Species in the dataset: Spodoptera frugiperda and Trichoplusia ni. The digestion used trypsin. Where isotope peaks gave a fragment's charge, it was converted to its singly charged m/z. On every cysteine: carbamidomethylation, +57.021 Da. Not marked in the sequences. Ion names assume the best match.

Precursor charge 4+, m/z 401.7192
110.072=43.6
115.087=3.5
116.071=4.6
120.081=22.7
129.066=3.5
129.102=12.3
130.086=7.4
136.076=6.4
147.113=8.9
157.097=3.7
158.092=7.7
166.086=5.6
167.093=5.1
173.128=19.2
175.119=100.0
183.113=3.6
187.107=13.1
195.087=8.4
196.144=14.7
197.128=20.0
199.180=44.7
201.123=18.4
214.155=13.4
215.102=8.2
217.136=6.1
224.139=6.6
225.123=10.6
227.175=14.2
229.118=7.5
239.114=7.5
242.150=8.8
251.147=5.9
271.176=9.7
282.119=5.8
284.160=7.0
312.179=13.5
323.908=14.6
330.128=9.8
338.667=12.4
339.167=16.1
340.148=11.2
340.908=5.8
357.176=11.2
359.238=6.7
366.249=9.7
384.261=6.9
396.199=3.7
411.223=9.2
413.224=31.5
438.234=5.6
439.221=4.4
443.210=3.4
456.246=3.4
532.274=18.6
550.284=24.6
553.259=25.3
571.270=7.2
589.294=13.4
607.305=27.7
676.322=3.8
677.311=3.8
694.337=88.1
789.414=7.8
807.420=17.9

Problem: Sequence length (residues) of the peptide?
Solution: Its length is 14 residues.

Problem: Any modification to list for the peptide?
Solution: No.

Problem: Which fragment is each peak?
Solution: 175.119 y(1)+ +R; 312.179 y(2)+ +H; 413.224 y(3)+ +T; 550.284 y(4)+ +H; 607.305 y(5)+ +G; 694.337 y(6)+ +S; 807.420 y(7)+ +I; 242.150 b(2)+ +QL; 357.176 b(3)+ +D; 456.246 b(4)+ +V; 571.270 b(5)+ +D; 158.092 y(1)-NH3+; 396.199 y(3)-NH3+; 532.274 y(4)-H2O+; 589.294 y(5)-H2O+; 676.322 y(6)-H2O+; 677.311 y(6)-NH3+; 338.667 y(6)-H2O++; 789.414 y(7)-H2O+; 224.139 b(2)-H2O+; 225.123 b(2)-NH3+; 339.167 b(3)-H2O+; 340.148 b(3)-NH3+; 438.234 b(4)-H2O+; 439.221 b(4)-NH3+; 553.259 b(5)-H2O+; 214.155 a(2)+; 167.093 int GH-CO; 173.128 int IS-CO; 183.113 int IS-H2O; 187.107 int DV-CO; 195.087 int GH; 199.180 int IL-CO; 201.123 int IS; 215.102 int DV; 227.175 int IL; 229.118 int LD; 239.114 int HT; 282.119 int SGH; 330.128 int DVD; 443.210 int LDVD; 110.072 imm H

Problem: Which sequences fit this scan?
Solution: QLDVDILISGHTHR 99%

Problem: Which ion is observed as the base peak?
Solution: The peak at m/z 175.119 belongs to y(1)+, i.e. the last residue (R), charge 1+.

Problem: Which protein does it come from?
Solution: Vacuolar protein sorting-associated protein 29 (LOC118275161, A0A2H1W5V1, Spodoptera frugiperda), residues 105 to 118; the same sequence is also encoded elsewhere (other genes: 1).

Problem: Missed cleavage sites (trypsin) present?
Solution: No site was missed.

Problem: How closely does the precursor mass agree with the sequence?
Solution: Taking 401.7192 as the calculated m/z, the error equals -0.1 ppm.